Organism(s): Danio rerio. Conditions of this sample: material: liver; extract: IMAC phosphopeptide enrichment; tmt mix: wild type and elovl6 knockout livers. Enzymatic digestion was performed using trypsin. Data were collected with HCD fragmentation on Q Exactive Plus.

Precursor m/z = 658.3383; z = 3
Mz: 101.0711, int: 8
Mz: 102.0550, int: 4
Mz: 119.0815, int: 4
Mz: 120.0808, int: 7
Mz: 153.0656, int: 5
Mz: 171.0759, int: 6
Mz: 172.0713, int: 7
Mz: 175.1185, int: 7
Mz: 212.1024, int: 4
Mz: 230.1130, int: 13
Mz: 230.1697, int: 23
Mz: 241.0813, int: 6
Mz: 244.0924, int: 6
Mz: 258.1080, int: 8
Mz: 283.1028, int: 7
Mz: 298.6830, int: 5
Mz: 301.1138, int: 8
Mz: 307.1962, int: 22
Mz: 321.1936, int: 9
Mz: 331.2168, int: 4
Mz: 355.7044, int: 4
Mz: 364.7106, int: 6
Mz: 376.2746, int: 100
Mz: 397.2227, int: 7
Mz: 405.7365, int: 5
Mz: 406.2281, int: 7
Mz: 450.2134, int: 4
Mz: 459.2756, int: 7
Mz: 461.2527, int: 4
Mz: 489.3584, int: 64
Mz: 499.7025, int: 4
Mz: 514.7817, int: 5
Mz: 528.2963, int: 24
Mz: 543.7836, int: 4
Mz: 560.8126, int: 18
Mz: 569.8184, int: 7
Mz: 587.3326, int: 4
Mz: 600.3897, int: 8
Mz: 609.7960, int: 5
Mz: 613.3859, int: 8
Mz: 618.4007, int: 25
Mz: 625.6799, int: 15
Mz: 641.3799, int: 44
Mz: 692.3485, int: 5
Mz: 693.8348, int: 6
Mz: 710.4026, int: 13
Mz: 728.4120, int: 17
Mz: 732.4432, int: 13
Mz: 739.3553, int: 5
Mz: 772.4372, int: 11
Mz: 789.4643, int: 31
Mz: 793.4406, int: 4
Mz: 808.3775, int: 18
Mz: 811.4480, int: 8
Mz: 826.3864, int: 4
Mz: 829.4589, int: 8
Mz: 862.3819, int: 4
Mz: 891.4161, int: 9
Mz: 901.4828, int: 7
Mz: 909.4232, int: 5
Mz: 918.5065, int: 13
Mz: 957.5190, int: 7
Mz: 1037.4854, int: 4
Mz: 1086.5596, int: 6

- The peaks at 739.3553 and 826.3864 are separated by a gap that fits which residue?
  Between the peaks lies a gap of 87.0311, matching serine (S), for which the residue mass is 87.0320.

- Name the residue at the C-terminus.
  The residue is lysine (K).

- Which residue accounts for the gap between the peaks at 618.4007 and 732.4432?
  Difference 114.0425, in line with asparagine (N) (residue mass 114.0429).

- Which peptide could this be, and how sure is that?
  [+229.1629]-TQS[+79.9663]LSTQEGNEIK[+229.1629] (confident)

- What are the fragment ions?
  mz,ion
101.0711,imm. Q
102.0550,imm. E
172.0713,int(GN)
212.1024,int(TQ-H2O)
230.1130,int(TQ)
230.1697,cleaved tag
244.0924,int(NE)
258.1080,int(QE)
283.1028,int(EGN-H2O)
301.1138,int(EGN)
331.2168,b1
376.2746,y1
459.2756,b2
489.3584,y2
514.7817,y7-H2O²⁺
528.2963,b3-H3PO4
600.3897,y3-H2O
618.4007,y3
625.6799,parent-H3PO4³⁺
641.3799,b4-H3PO4
728.4120,b5-H3PO4
732.4432,y4
739.3553,b4
772.4372,y5-NH3
789.4643,y5
808.3775,b5-H2O
826.3864,b5
829.4589,b6-H3PO4
901.4828,y6-NH3
909.4232,b6-H2O
918.5065,y6
957.5190,b7-H3PO4
1037.4854,b7-H2O
1086.5596,b8-H3PO4

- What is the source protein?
  Beta-2 adrenergic receptor (adrb2b, A0A8M1NCZ7), residues 249 to 261.

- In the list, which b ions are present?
  b1, b2, b4 and b5.

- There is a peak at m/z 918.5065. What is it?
  m/z 918.5065 is y6: the last 6 residues (EGNEIK), charge 1+.